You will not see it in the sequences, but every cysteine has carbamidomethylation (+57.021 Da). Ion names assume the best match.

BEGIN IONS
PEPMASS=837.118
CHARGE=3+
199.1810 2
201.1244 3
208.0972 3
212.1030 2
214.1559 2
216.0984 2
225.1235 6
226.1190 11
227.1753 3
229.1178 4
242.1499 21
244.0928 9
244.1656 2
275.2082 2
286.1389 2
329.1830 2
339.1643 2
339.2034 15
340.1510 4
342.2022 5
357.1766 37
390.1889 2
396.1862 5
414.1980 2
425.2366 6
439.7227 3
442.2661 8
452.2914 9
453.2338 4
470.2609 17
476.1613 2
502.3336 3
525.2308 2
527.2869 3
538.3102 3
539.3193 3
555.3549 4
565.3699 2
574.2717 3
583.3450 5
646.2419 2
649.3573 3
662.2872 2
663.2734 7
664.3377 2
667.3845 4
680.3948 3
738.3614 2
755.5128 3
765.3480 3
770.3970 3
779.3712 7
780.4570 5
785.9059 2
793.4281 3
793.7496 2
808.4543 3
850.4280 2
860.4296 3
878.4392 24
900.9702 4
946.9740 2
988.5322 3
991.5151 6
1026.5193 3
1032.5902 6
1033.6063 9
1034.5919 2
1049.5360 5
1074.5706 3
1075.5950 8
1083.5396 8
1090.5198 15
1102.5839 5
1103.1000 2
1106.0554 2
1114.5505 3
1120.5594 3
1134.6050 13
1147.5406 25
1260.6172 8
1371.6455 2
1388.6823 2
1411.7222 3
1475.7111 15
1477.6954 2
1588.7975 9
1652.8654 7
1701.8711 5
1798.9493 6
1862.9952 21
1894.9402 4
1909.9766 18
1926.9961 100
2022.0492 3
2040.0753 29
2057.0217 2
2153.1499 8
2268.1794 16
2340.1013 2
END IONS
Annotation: 275.2082: y2 +KK | 502.3336: y4 +NL | 878.4392: y7 +NM(ox)D | 439.7227: y7^2+ | 1090.5198: y9 +PD | 1147.5406: y10 +G | 574.2717: y10^2+ | 1260.6172: y11 +L | 1388.6823: y12 +Q | 1475.7111: y13 +S | 738.3614: y13^2+ | 1588.7975: y14 +I | 1701.8711: y15 +I | 1926.9961: y17 +PQ | 2040.0753: y18 +L | 2153.1499: y19 +I | 2268.1794: y20 +D | 1134.6050: y20^2+ | 242.1499: b2 +LQ | 357.1766: b3 +D | 470.2609: b4 +I | 583.3450: b5 +L | 680.3948: b6 +P | 808.4543: b7 +Q | 860.4296: y7-18 | 1026.5193: y9-64 | 1083.5396: y10-64 | 1371.6455: y12-17 | 1411.7222: y13-64 | 1862.9952: y17-64 | 1909.9766: y17-17 | 2022.0492: y18-18 | 225.1235: b2-17 | 339.1643: b3-18 | 340.1510: b3-17 | 453.2338: b4-17 | 214.1559: a2 | 329.1830: a3 | 442.2661: a4 | 780.4570: a7 | 199.1810: int IL-28 | 201.1244: int IS | 216.0984: int SQ | 226.1190: int PQ | 227.1753: int IL | 229.1178: int DI | 244.0928: int QD | 339.2034: int LPQ | 342.2022: int DIL | 539.3193: int PQIIS
Top hit: LQDILPQIISQLGPDNM(ox)DNLKK 99%
Mods: oxidation on M17; Calculated mass: 2508.3258 Da; Intensity explained: 74%

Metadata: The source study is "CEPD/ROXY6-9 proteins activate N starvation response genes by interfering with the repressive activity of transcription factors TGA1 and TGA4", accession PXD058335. Sampled organism(s): Arabidopsis thaliana. Sample details: strain: Col-0; material: root; treatment: biotin 150 µM, 1 h; extract: streptavidin pull-down of biotinylated proteins. The digest was prepared with trypsin. The spectra were recorded on Q Exactive HF. The software merged each recognised isotope cluster into one peak at charge 1.